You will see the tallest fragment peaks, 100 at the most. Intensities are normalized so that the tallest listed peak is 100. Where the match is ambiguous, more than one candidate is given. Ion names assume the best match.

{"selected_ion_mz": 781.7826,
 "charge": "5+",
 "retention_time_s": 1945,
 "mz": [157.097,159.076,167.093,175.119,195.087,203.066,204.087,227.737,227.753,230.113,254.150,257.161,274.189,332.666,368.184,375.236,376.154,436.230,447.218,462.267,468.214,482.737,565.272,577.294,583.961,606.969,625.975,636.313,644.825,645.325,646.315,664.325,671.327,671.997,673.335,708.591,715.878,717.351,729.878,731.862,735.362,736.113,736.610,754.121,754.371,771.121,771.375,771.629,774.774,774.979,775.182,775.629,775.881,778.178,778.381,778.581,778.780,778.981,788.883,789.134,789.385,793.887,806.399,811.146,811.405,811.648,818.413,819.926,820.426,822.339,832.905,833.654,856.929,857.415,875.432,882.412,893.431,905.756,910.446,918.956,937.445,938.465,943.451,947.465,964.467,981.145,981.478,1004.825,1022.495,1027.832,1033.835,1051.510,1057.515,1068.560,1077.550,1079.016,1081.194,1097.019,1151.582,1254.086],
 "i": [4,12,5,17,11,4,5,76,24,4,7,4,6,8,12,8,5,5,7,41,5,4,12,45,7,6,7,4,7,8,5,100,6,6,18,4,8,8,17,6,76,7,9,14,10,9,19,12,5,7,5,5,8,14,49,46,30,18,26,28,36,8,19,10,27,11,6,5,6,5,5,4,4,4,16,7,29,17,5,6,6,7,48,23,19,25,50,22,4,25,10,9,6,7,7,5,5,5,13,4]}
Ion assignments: 175.119 (y1), 274.189 (y2), 375.236 (y3), 462.267 (y4), 577.294 (y5), 664.325 (y6), 332.666 (y6 2+), 735.362 (y7), 368.184 (y7 2+), 806.399 (y8), 893.431 (y9), 447.218 (y9 2+), 964.467 (y10), 482.737 (y10 2+), 1077.550 (y11), 856.929 (y17 2+), 671.327 (y20 3+), 436.230 (b4), 565.272 (b5), 818.413 (b8), 981.478 (b9), 1151.582 (b11), 644.825 (b12 2+), 673.335 (b13 2+), 729.878 (b14 2+), 811.405 (b15 2+), 875.432 (b16 2+), 583.961 (b16 3+), 918.956 (b17 2+), 947.465 (b18 2+), 1097.019 (b21 2+), 1254.086 (b24 2+), 905.756 (b26 3+), 943.451 (b27 3+), 981.145 (b28 3+), 1004.825 (b29 3+), 1033.835 (b30 3+), 1057.515 (b31 3+), 1081.194 (b32 3+), 257.161 (y2-NH3), 646.315 (y6-H2O), 717.351 (y7-H2O), 636.313 (b12-NH3 2+), 910.446 (b17-NH3 2+), 938.465 (b18-H2O 2+), 778.178 (precursor-H2O 5+), 778.381 (precursor-NH3 5+), 159.076 (int AS), 167.093 (int GH-CO), 195.087 (int GH), 203.066 (int SD), 230.113 (int ASA), 254.150 (int GPV), 645.325 (b12 2+ M+1), 778.581 (precursor-NH3 5+ M+1), 778.780 (precursor-NH3 5+ M+2), 778.981 (precursor-NH3 5+ M+3)
Shortlist:
- LQGHEGPVYAVHGIYQSGPSDGEQHALIASAASDSTVR 99%
Elemental formula: C168H258N50O58; Calculated monoisotopic mass: 3903.8776 Da; Intensity explained: 68%; Backbone bonds with an ion: 26 of 37; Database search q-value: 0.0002; Observed mass: 3903.877 Da; Stretches of unproven order: L1-H4, G6-V8, A10-V11, P19-D21, G22-Q24, H25-A26

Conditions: Proteolysis was carried out with trypsin. The spectra were recorded with HCD fragmentation.